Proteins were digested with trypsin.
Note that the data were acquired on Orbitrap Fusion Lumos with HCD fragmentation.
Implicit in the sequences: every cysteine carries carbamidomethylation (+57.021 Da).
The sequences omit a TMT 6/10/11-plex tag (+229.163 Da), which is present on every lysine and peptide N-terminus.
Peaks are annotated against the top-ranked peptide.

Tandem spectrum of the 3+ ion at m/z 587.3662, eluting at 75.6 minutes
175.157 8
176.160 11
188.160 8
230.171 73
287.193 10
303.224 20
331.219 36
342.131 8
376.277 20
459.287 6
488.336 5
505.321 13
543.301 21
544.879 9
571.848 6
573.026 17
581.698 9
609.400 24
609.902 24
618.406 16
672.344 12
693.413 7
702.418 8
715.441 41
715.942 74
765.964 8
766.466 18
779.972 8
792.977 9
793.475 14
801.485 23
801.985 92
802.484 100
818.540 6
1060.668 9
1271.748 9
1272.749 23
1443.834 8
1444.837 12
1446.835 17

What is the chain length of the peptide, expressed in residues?
9 residues long.

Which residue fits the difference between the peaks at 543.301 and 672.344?
A difference of 129.043 is observed; it matches glutamate (E), residue mass 129.043.

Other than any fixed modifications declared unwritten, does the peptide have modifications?
Nope.

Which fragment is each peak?
376.277: y1 +K; 505.321: y2 +E; 618.406: y3 +L; 488.336: y4 2+ +K; 544.879: y5 2+ +I; 609.400: y6 2+ +E; 715.441: y8 2+ +PD; 331.219: b1 +T; 543.301: b3 +PD; 672.344: b4 +E; 571.848: b6 2+ +IK; 303.224: a1; 342.131: internal-PDE; 230.171: tag ion; 609.902: y6 2+ isotope

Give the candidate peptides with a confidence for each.
#1 TPDEIKLEK: very strong